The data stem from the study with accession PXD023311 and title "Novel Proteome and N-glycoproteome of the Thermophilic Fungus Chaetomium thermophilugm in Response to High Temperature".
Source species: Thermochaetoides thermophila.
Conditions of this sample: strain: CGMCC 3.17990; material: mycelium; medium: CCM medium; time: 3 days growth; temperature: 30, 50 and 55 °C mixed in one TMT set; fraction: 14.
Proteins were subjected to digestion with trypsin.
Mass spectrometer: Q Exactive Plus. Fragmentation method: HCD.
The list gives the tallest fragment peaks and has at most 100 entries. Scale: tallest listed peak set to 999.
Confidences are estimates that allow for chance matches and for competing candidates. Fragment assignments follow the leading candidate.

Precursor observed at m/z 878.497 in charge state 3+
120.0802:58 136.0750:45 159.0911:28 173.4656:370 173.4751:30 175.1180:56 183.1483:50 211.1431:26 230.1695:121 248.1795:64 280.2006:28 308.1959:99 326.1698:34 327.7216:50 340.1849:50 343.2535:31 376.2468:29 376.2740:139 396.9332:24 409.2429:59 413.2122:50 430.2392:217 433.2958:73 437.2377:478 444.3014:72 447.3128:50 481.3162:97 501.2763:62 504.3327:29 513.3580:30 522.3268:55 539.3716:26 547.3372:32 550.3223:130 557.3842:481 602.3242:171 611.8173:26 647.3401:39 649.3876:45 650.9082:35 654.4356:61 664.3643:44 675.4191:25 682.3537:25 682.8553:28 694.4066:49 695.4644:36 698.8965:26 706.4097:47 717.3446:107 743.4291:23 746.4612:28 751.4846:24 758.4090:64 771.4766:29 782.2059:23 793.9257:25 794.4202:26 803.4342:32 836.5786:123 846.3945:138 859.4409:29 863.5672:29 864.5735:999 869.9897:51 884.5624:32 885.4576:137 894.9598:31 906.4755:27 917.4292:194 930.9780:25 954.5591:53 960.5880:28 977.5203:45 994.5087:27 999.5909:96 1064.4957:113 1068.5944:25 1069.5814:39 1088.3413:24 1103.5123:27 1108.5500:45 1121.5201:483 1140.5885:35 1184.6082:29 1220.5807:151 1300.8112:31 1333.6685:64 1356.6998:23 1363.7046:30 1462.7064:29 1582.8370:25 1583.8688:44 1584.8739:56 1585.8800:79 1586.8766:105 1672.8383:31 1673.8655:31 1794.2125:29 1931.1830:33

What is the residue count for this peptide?
It contains 23 residues.

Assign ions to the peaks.
b6 = 864.5735, y11 = 1121.5201, b3 = 557.3842, int(PPLE) = 437.2377, y4 = 430.2392, y9 = 917.4292, y6 = 602.3242, y12 = 1220.5807, y8 = 846.3945, y17²⁺ = 885.4576, int(PPLEL) = 550.3223, a6 = 836.5786, intact tag = 230.1695, y10 = 1064.4957, y7 = 717.3446, int(LPP) = 308.1959, b2 = 444.3014, y13 = 1333.6685, y5 = 501.2763, b4 = 654.4356, int(TLPP) = 409.2429, immonium F = 120.0802, y1 = 175.1180, int(LP-CO) = 183.1483, y4-NH3 = 413.2122, int(PLE) = 340.1849, int(PPLELV) = 649.3876, b10 = 1300.8112, y16 = 1672.8383, b1 = 343.2535, y14 = 1462.7064, y11-H2O = 1103.5123, b3-H2O = 539.3716, int(LP) = 211.1431, b5 = 751.4846

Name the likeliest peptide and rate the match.
(+229.16)-LTLPPLPPLELVGFAEDTAPSAR
Conf.: 99%

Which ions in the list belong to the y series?
y1, y4, y5, y6, y7, y8, y9, y10, y11, y12, y13, y14, y16 and y17.